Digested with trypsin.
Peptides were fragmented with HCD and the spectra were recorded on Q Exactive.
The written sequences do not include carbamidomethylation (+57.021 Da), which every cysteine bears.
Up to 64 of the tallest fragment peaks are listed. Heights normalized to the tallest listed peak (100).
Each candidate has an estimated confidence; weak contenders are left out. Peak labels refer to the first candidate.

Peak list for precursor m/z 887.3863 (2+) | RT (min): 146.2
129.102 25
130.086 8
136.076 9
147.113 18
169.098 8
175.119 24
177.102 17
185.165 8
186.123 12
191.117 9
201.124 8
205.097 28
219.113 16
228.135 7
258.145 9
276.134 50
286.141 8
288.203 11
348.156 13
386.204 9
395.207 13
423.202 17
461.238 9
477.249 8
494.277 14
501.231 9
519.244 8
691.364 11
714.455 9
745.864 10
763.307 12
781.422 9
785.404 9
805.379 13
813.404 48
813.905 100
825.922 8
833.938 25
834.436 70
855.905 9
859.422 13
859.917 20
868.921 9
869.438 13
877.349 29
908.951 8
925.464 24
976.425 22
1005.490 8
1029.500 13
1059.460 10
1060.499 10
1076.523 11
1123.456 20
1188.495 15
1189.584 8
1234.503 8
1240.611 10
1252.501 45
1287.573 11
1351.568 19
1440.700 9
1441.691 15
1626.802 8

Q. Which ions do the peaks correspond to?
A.
y1	147.113
y4	519.244
y6	763.307
y7	877.349
y8	976.425
y9	1123.456
y10	1252.501
y11	1351.568
b2	205.097
b3	276.134
b4	423.202
y1-H2O	129.102
y1-NH3	130.086
y2-NH3	258.145
y3-H2O	386.204
y4-H2O	501.231
y9-CH4SO	1059.460
y10-CH4SO	1188.495
y11-CH4SO	1287.573
a2	177.102
a4	395.207

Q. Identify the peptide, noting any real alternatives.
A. GFAFVEM[Oxidation]VNDEDEQK [99%]

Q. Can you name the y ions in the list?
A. y1, y4, y6, y7, y8, y9, y10 and y11.

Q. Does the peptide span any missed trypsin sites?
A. Zero missed sites.

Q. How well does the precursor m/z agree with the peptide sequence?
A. Using the theoretical m/z of 887.3854, one obtains an error of +1.0 ppm.